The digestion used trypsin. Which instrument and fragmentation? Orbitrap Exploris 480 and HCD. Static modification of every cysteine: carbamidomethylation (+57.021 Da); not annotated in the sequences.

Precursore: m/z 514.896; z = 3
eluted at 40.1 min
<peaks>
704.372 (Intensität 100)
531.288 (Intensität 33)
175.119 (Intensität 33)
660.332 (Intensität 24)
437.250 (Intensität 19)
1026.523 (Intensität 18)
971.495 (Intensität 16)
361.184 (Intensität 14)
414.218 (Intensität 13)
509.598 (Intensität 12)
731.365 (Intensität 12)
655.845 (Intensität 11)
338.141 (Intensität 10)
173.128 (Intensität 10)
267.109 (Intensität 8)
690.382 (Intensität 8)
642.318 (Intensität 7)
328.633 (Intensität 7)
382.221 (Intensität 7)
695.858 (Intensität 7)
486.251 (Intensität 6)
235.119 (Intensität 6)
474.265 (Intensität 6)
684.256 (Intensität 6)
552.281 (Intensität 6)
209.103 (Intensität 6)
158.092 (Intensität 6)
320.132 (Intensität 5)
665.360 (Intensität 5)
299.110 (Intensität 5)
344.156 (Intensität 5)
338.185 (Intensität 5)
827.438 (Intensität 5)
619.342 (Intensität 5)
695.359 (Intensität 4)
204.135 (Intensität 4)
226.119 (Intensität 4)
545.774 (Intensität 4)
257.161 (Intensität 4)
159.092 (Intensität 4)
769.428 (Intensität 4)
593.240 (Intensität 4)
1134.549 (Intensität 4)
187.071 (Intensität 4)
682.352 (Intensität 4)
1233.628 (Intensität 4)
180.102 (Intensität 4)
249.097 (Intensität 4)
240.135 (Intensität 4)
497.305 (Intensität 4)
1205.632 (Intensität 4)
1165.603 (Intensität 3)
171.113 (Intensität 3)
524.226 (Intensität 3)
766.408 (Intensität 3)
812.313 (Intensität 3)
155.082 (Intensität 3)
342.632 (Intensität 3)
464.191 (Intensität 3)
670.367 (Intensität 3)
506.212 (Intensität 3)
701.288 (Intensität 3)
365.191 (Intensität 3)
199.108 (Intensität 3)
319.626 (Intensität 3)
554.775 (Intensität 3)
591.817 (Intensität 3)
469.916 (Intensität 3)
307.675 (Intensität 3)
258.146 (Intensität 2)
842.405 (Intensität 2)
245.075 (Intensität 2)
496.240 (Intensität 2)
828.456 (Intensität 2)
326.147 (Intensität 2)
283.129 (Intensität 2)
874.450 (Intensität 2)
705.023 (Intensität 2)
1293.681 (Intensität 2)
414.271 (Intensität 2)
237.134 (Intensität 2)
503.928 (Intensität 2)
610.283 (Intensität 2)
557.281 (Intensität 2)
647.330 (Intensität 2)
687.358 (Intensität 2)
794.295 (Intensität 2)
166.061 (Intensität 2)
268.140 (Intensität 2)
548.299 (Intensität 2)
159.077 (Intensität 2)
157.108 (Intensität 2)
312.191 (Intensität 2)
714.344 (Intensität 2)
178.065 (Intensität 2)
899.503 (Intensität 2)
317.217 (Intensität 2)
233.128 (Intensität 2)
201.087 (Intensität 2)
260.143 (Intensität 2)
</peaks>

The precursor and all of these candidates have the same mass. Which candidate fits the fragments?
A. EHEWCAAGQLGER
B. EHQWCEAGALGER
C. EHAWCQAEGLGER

C
Number of matched b and y ions: 4 for A, 4 for B and 12 for C.

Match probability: 99%
Interpreted peaks: y_1 (175.119), y_3 (361.184), y_4 (474.265), y_5 (531.288), y_6 (660.332), y_7 (731.365), b_2 (267.109), b_3 (338.141), b_4 (524.226), b_5 (684.256), b_5++ (342.632), b_6 (812.313), y_1-H2O (157.108), y_1-NH3 (158.092), y_3-NH3 (344.156), y_6-H2O (642.318), y_7-NH3 (714.344), y_8-NH3 (842.405), b_2-H2O (249.097), b_3-H2O (320.132), b_4-H2O (506.212), b_6-H2O (794.295), immonium W (159.092)
Probable co-eluting peptide: HPQRPYTLDYVR/3 at m/z 515.60, with b_2 (235.119), y_3 (437.250), y_5 (665.360), y_6 (766.408), y_8 (1026.523)